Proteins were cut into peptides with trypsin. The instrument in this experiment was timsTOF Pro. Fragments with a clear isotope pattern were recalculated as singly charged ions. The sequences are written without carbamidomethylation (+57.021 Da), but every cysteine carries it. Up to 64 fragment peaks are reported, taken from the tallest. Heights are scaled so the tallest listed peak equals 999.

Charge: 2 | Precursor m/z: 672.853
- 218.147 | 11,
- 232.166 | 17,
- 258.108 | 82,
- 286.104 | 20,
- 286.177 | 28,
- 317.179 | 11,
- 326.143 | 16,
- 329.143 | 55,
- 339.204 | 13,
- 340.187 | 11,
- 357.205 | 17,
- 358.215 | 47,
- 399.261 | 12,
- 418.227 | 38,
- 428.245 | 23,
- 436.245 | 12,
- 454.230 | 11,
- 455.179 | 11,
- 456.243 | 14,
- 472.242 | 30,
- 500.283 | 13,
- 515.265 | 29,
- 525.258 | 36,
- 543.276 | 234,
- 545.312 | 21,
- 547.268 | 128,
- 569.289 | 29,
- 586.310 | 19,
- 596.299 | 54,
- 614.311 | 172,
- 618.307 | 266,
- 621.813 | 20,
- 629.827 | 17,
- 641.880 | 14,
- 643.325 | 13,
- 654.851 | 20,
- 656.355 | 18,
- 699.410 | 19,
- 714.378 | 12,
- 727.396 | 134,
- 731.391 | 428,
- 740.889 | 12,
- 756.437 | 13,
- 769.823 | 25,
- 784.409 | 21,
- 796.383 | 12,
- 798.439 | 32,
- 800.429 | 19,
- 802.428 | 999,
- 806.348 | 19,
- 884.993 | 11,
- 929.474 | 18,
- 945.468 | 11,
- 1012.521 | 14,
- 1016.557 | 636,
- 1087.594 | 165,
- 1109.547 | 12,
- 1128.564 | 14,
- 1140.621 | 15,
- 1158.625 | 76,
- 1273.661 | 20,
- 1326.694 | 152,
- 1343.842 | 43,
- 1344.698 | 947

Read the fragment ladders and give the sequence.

The precursor m/z of 672.853 at charge 2+ translates to a neutral mass of 1343.691 Da.

y-ion series, C-terminus onward, starting at 19.018 (water plus a proton):
y2 218.147: +199.129 = a gap, perhaps A + K
y4 418.227: +200.080 = a gap, perhaps A + E
y5 547.268: +129.041 = E
y6 618.307: +71.039 = A
y7 731.391: +113.084 = L/I
y8 802.428: +71.037 = A
y? 1016.557: +214.129 = a gap, perhaps L/I + T
y? 1087.594: +71.037 = A
y? 1158.625: +71.031 = A
y? 1273.661: +115.036 = D
MH+ exceeds the last y ion by 71.04, corresponding to A

The b ions, taken from the N-terminus, build up from a proton (1.007):
b? 258.108: +257.101 = a gap, perhaps A + W, or C(+57.02) + P, or E + Q
b? 329.143: +71.035 = A
b? 543.276: +214.133 = a gap, perhaps L/I + T
b? 614.311: +71.035 = A
b? 727.396: +113.085 = L/I
b? 798.439: +71.043 = A

From these steps alone: ADAA<214.133>ALAE<200.080><199.129>. L = Leu or Ile.

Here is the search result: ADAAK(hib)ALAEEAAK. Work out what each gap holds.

K(hib) accounts for the 214.133 gap (calc. 214.132).
EA accounts for the 200.080 gap (calc. 200.080).
AK accounts for the 199.129 gap (calc. 199.132).
The whole peptide comes to 1343.693 Da, against 1343.691 measured.

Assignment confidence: very likely
What each peak is: y2 at 218.147, b3 at 258.108, int(AK(hib)) at 286.177, b4 at 329.143, int(K(hib)AL) at 399.261, y4 at 418.227, int(AAK(hib)A) at 428.245, int(DAAK(hib)) at 472.242, b5-H2O at 525.258, b5 at 543.276, y5 at 547.268, b6-H2O at 596.299, b6 at 614.311, y6 at 618.307, b7 at 727.396, y7 at 731.391, y8-H2O at 784.409, b8 at 798.439, y8 at 802.428, y9 at 1016.557, y10 at 1087.594, b11-H2O at 1109.547, y11-H2O at 1140.621, y11 at 1158.625, y12 at 1273.661, prec at 1344.698